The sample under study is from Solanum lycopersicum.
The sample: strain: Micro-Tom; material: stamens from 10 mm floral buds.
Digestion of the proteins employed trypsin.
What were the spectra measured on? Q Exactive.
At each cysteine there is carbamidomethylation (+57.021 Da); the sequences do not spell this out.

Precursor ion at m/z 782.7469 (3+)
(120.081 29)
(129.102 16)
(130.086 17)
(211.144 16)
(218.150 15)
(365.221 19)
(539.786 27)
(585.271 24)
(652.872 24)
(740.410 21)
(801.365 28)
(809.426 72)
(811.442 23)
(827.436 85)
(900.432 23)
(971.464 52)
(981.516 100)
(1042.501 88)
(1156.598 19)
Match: RPTGGIGTSPGPLLAAVCFFEAK
Certainty: fairly high, 90%
Modifications: only the fixed ones
Chemical formula: C106H168N28O30S
Precursor mass error: -0.6 ppm
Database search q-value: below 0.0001
Organism: Solanum lycopersicum
Peak labels: 981.516: b11, 1042.501: y9, 827.436: b9, 809.426: b9-H2O, 971.464: y8, 120.081: Imm-F, 801.365: y6, 539.786: b12^2, 652.872: b14^2, 900.432: y7, 740.410: b8, 365.221: int PGPL, 130.086: y1-NH3, 211.144: int PL, 129.102: y1-H2O, 218.150: y2